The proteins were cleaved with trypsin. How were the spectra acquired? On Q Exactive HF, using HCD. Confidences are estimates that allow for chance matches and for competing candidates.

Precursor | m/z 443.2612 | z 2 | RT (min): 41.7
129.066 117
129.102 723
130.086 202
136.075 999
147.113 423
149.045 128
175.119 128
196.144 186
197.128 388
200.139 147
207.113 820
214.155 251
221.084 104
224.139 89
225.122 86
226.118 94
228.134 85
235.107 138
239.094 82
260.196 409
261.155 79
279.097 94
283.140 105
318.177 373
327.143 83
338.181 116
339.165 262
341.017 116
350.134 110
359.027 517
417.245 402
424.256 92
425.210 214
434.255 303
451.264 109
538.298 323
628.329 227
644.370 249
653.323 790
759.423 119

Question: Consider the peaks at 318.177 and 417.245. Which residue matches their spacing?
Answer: The residue mass of valine (V) is 99.068, which matches the gap of 99.068.

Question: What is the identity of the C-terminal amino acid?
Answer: Lysine [K].

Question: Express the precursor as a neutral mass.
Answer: The calculation (m/z − 1.00728) × 2 returns 884.508 Da.

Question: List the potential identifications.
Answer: QINIVGNK
ID confidence: high, 99%
Alternatives: -

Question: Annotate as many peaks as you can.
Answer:
  129.102 y1-H2O
  130.086 y1-NH3
  147.113 y1
  214.155 a2
  224.139 b2-H2O
  225.122 b2-NH3
  261.155 y2
  318.177 y3
  338.181 b3-H2O
  339.165 b3-NH3
  417.245 y4
  434.255 precursor-H2O 2+
  451.264 b4-H2O
  644.370 y6

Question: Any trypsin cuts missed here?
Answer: Missed cleavages: none.

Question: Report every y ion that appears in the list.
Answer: y1, y2, y3, y4 and y6.